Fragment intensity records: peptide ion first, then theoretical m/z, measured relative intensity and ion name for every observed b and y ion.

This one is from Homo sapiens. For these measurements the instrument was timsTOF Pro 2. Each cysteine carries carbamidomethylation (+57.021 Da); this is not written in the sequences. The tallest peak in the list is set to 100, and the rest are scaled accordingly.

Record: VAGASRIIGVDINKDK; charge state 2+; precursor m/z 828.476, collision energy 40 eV
390.235 100 y_3
617.362 55 y_5
655.389 50 b_7
732.389 70 y_6
768.473 34 b_8
825.494 83 b_9
831.457 51 y_7
888.479 61 y_8
924.562 86 b_10
1039.589 62 b_11
1266.716 58 b_13
1394.811 84 b_14

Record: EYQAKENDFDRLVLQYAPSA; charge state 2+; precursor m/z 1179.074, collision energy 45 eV
508.240 89 y_5
636.299 100 y_6
749.346 38 b_6
749.383 89 y_7
1232.663 68 y_11

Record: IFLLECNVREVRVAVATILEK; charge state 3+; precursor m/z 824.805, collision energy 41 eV
261.160 98 b_2
573.310 100 b_9(2+)
687.366 88 b_11(2+)
993.544 65 y_17(2+)
1050.086 82 y_18(2+)
1106.628 57 y_19(2+)
1145.614 50 b_9
1180.162 99 y_20(2+)
1274.656 32 b_10
1327.794 32 y_12

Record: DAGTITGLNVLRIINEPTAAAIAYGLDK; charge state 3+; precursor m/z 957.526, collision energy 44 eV
244.093 37 b_3
262.140 7 y_2
345.140 28 b_4
375.224 8 y_3
559.272 32 b_6
595.309 22 y_5
595.824 26 y_12(2+)
606.341 31 b_12(2+)
616.294 10 b_7
660.346 57 y_13(2+)
662.883 38 b_13(2+)
666.346 24 y_6
719.425 34 b_14(2+)
729.378 100 b_8
773.909 26 y_15(2+)
779.430 17 y_7
840.968 28 b_16(2+)
843.421 17 b_9
850.467 20 y_8
921.504 30 y_9
942.489 18 b_10
965.044 35 y_18(2+)
975.536 37 b_19(2+)
992.541 23 y_10
1011.055 44 b_20(2+)
1046.573 29 b_21(2+)
1071.599 37 y_20(2+)
1093.589 43 y_11
1156.652 25 y_22(2+)
1190.642 4 y_12
1207.176 29 y_23(2+)
1211.674 29 b_12
1263.718 28 y_24(2+)
1305.219 20 b_26(2+)
1324.758 12 b_13
1433.727 20 y_14
1546.811 17 y_15
1680.928 15 b_16

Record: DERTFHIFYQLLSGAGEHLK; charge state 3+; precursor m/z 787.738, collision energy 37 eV
393.680 43 b_6(2+)
397.256 48 y_3
399.709 49 y_8(2+)
450.222 62 b_7(2+)
456.251 42 y_9(2+)
512.793 60 y_10(2+)
523.756 30 b_8(2+)
583.320 40 y_5
649.294 44 b_5
654.357 48 y_6
669.317 43 b_10(2+)
711.378 44 y_7
725.859 67 b_11(2+)
782.401 100 b_12(2+)
786.353 16 b_6
788.430 70 y_14(2+)
798.410 64 y_8
825.917 72 b_13(2+)
889.947 43 b_15(2+)
899.437 28 b_7
911.495 54 y_9
918.457 23 b_16(2+)
930.494 33 y_16(2+)
982.979 28 b_17(2+)
1024.579 28 y_10
1046.505 20 b_8
1152.637 22 y_11
1209.569 29 b_9
1315.700 26 y_12
1462.769 28 y_13

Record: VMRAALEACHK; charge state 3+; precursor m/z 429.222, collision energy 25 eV
265.149 49 b_5(2+)
284.172 53 y_2
444.202 33 y_3
458.254 71 b_4
515.240 80 y_4
528.274 44 y_9(2+)
529.292 100 b_5
570.276 9 b_10(2+)
593.795 40 y_10(2+)
642.376 57 b_6
644.282 83 y_5
757.366 25 y_6
771.418 31 b_7
842.455 11 b_8

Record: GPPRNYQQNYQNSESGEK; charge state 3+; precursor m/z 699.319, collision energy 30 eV
407.204 62 b_7(2+)
420.209 35 y_4
439.696 57 y_8(2+)
471.233 30 b_8(2+)
521.228 49 y_9(2+)
528.255 60 b_9(2+)
609.786 100 b_10(2+)
636.284 25 y_6
642.279 74 y_11(2+)
673.815 60 b_11(2+)
685.342 40 b_6
706.308 29 y_12(2+)
750.326 41 y_7
813.400 33 b_7
878.385 43 y_8
922.912 27 y_15(2+)
941.459 38 b_8
971.438 8 y_16(2+)
975.422 54 b_17(2+)
1041.448 40 y_9
1055.502 40 b_9
1155.491 42 y_10
1283.550 25 y_11

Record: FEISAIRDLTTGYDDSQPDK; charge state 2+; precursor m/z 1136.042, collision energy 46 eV
359.193 83 y_3
574.283 88 y_5
689.310 93 y_6
804.337 40 y_7
1125.469 100 y_10

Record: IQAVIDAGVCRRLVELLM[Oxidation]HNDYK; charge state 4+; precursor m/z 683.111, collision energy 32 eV
242.150 80 b_2
310.176 53 y_2
313.187 84 b_3
539.246 40 y_4
640.366 50 b_6
676.305 32 y_5
897.506 100 b_16(2+)
1027.524 36 b_10

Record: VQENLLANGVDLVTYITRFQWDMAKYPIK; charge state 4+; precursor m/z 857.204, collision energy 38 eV
471.220 47 b_4
483.260 34 y_8(2+)
584.304 57 b_5
697.388 87 b_6
719.445 60 y_6
768.425 75 b_7
882.468 81 b_8
898.979 33 y_14(2+)
939.489 48 b_9
980.511 66 y_15(2+)
1031.035 98 y_16(2+)
1038.558 25 b_10
1080.569 84 y_17(2+)
1138.108 100 b_20(2+)
1151.592 40 y_9
1153.585 74 b_11
1194.625 64 y_19(2+)
1266.669 66 b_12
1272.670 95 y_21(2+)
1288.661 97 b_22(2+)
1329.691 87 y_22(2+)
1365.210 58 y_23(2+)
1365.737 43 b_13

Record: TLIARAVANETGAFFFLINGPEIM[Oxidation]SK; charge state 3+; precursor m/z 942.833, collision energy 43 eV
328.223 44 b_3
381.180 36 y_3
389.194 27 y_7(2+)
455.777 58 b_9(2+)
494.264 29 y_4
520.298 32 b_10(2+)
555.361 37 b_5
559.300 39 y_10(2+)
570.822 31 b_11(2+)
599.333 47 b_12(2+)
626.398 54 b_6
632.834 60 y_11(2+)
634.852 54 b_13(2+)
708.386 48 b_14(2+)
720.360 33 y_6
725.467 29 b_7
777.381 63 y_7
779.902 50 y_13(2+)
781.920 47 b_15(2+)
796.504 26 b_8
855.454 43 b_16(2+)
891.424 100 y_8
894.455 26 y_16(2+)
910.547 50 b_9
911.996 67 b_17(2+)
968.538 40 b_18(2+)
1004.508 32 y_9
1015.998 36 y_18(2+)
1039.589 19 b_10
1054.070 27 b_20(2+)
1102.597 28 b_21(2+)
1117.592 99 y_10
1140.637 22 b_11
1197.659 28 b_12
1214.620 28 y_22(2+)
1250.139 29 y_23(2+)
1264.661 47 y_11
1268.696 28 b_13
1297.178 16 b_24(2+)
1411.729 22 y_12
1415.764 13 b_14
1562.833 12 b_15

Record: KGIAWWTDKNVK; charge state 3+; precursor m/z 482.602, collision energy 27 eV
302.177 53 y_5(2+)
360.224 50 y_3
370.245 43 b_4
445.740 76 y_7(2+)
538.780 53 y_8(2+)
556.324 45 b_5
603.346 45 y_5
630.840 26 y_10(2+)
650.346 100 b_11(2+)
659.351 47 y_11(2+)
704.394 47 y_6
742.404 56 b_6
890.473 55 y_7
1076.552 68 y_8